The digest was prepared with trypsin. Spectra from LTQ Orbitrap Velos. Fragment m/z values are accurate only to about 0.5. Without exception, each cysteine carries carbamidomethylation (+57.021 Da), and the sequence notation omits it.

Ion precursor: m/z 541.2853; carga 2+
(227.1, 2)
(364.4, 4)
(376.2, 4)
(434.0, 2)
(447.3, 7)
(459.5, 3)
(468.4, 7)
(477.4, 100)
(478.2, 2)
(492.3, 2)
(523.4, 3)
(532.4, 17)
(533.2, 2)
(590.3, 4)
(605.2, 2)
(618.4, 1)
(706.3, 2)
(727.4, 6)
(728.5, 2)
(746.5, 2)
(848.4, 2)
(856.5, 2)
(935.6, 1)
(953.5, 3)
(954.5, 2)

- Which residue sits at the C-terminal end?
  Residue: lysine (K).

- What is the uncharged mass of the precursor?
  It comes to 1080.556 Da, via (m/z − 1.00728) × 2.

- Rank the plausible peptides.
  GAPEHLTAASK
Chance of being right: 99%

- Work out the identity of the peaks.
  376.2: y4, 477.4: y5, 590.3: y6, 727.4: y7, 364.4: y7²⁺, 953.5: y9, 492.3: b5, 706.3: b7, 848.4: b9, 532.4: precursor-H2O²⁺, 478.2: y5 iso1, 728.5: y7 iso1, 954.5: y9 iso1

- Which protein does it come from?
  Flowering time control protein FPA (FPA, Q8LPQ9), residues 608 to 618 (shared; other genes: 3).

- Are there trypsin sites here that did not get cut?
  Missed sites: 0.

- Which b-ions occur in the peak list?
  b5, b7 and b9.

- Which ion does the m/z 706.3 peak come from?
  m/z 706.3 represents b7, namely the first 7 residues (GAPEHLT), charge 1+.